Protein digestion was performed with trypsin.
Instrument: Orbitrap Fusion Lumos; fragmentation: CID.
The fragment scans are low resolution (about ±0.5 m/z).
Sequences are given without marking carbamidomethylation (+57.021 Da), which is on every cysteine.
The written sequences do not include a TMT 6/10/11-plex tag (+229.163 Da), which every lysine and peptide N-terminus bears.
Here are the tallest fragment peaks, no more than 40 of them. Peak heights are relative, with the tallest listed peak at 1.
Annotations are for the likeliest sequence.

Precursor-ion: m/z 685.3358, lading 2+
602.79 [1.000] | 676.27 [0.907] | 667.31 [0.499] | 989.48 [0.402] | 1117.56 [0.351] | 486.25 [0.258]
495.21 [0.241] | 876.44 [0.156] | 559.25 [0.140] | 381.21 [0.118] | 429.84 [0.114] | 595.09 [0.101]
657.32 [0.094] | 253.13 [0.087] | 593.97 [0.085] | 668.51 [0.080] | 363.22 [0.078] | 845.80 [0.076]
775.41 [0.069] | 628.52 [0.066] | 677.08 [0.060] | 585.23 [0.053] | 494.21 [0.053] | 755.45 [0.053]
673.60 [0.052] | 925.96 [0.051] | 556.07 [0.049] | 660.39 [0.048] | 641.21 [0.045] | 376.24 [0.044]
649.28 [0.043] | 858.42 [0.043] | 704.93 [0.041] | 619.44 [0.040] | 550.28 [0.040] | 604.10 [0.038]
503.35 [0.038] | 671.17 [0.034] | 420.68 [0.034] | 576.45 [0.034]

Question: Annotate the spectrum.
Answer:
y2+ +SF	253.13
y3+ +Q	381.21
y4+ +L	494.21
b3+ +EEA	559.25
b5+ +ES	775.41
b6+ +T	876.44
b7+ +L	989.48
b8+ +Q	1117.56
y3-H2O+	363.22
b6-H2O+	858.42
a4+	660.39
parent-H2O++	676.27

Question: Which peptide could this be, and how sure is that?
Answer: EEAESTLQSF
Reliability: confident

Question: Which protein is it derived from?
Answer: Vimentin (Vim, P31000), residues 197 to 206.

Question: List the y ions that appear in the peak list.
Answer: y2, y3 and y4.

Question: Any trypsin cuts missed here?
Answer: No.